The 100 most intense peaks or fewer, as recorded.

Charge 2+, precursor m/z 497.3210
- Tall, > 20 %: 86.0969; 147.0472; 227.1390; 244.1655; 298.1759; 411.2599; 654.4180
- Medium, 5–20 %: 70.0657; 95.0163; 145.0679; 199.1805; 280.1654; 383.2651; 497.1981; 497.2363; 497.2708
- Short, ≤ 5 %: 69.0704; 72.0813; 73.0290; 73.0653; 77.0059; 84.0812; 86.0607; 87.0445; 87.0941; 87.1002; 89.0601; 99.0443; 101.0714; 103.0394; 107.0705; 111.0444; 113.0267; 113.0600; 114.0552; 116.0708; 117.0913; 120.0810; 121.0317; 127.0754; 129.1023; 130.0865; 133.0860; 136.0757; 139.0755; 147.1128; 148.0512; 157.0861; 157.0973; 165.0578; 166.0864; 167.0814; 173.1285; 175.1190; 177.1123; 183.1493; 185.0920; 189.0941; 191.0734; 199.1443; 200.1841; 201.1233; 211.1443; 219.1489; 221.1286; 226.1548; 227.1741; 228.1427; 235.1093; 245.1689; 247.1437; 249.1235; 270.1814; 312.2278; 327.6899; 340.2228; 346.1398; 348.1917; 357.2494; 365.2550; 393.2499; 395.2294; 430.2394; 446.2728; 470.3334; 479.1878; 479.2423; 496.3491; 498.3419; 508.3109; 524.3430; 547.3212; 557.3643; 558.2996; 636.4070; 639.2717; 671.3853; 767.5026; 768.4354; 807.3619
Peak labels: 147.11 is y1, 244.17 is y2, 357.25 is y3, 470.33 is y4, 557.36 is y5, 654.42 is y6, 767.50 is y7, 114.06 is b1, 227.14 is b2, 340.22 is b3, 129.10 is y1-18, 130.09 is y1-17, 226.15 is y2-18, 270.18 is y5-18^2+, 636.41 is y6-18, 86.06 is a1, 199.14 is a2, 312.23 is a3, 157.10 is internal-PS-28, 167.08 is internal-PS-18, 173.13 is internal-SL-28, 183.15 is internal-IP-28, 185.09 is internal-PS, 199.18 is internal-LI-28, 201.12 is internal-SL, 211.14 is internal-IP, 227.17 is internal-LI, 280.17 is internal-IPS-18, 298.18 is internal-IPS, 411.26 is internal-LIPS, 508.31 is internal-PSLIP, 70.07 is imm. P, 84.08 is imm. K-17, 86.10 is imm. L/I, 87.10 is imm. L/I isotope, 200.18 is internal-LI-28 isotope, 228.14 is b2 isotope, 245.17 is y2 isotope
Candidates, best first:
  (ac)-ALIPSLIPK [very high]
Modified residues: acetylation on the N-terminus | Formula: C48H84N10O12 | Monoisotopic mass: 992.6270 Da | Cleavages seen: 8 of 8 | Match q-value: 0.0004 | Source protein: Ammonia monooxygenase subunit C (amoC1, A0A060HM27) | Residues: 2-10 | Species: Nitrososphaera viennensis | Observed mass: 992.627 Da | Order taken from the database: none

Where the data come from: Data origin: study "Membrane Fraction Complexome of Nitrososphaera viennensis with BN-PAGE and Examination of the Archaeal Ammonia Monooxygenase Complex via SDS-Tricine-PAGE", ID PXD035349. The material is from Nitrososphaera viennensis EN76. The protein sample was treated with trypsin for digestion. Instrument for these spectra: Q Exactive HF. Fragment m/z values are singly charged equivalents where a charge could be assigned, and as recorded otherwise.